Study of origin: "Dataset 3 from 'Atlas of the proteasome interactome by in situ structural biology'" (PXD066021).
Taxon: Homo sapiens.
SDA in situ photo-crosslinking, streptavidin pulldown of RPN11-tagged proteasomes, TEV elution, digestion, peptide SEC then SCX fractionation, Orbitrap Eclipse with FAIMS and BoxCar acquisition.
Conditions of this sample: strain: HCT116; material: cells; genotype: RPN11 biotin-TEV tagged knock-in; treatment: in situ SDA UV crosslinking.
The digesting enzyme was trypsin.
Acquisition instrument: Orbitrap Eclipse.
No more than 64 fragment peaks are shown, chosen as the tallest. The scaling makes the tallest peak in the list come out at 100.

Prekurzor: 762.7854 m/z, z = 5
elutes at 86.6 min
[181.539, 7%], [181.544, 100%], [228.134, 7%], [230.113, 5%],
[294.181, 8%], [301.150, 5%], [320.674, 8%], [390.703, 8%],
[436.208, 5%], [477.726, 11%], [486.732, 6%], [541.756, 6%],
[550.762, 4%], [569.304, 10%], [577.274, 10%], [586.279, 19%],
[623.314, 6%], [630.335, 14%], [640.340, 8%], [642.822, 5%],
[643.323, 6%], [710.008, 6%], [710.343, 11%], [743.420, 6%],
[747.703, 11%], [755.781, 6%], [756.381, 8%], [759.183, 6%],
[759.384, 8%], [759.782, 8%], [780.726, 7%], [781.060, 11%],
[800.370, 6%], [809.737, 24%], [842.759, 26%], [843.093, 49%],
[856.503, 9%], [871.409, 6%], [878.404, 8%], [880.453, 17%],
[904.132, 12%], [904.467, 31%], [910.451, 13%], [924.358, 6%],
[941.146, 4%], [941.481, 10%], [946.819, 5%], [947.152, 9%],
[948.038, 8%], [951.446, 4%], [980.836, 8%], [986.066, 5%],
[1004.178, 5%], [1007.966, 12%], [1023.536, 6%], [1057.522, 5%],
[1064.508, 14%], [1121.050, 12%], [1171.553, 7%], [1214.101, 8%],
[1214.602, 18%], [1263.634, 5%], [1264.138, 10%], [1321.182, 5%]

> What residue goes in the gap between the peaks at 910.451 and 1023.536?
A difference of 113.085 is observed; it matches leucine or isoleucine (L/I), residue mass 113.084.

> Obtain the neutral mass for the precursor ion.
Mass (neutral) 3808.891 Da, computed as (m/z − 1.00728) × 5.

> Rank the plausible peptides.
QVINNAC(+57.02)ATQAIVSVLLNC(+57.02)THQDVHLGETLSEFK (98%)

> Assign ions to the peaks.
294.181,y2
910.451,y8
1023.536,y9
630.335,y11^2
1007.966,y17^2
1064.508,y18^2
710.008,y18^3
1121.050,y19^2
747.703,y19^3
780.726,y20^3
1214.101,y21^2
809.737,y21^3
1263.634,y22^2
842.759,y22^3
880.453,y23^3
904.132,y24^3
946.819,y25^3
1004.178,y27^3
1057.522,y28^3
228.134,b2
569.304,b5
640.340,b6
800.370,b7
871.409,b8
1171.553,b11
623.314,b6-NH3
759.183,p-H2O^5
759.384,p-NH3^5
301.150,internal-ATQ
710.343,y18^3 M+1
781.060,y20^3 M+1
843.093,y22^3 M+1
904.467,y24^3 M+1
947.152,y25^3 M+1
1214.602,y21^2 M+1
1264.138,y22^2 M+1

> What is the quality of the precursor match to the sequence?
Calc. m/z 762.7848, error +0.8 ppm.

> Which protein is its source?
Ubiquitin carboxyl-terminal hydrolase isozyme L5 (UCHL5, Q9Y5K5), residues 82 to 115.

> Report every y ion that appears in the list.
y2, y8, y9, y11, y17, y18, y19, y20, y21, y22, y23, y24, y25, y27 and y28.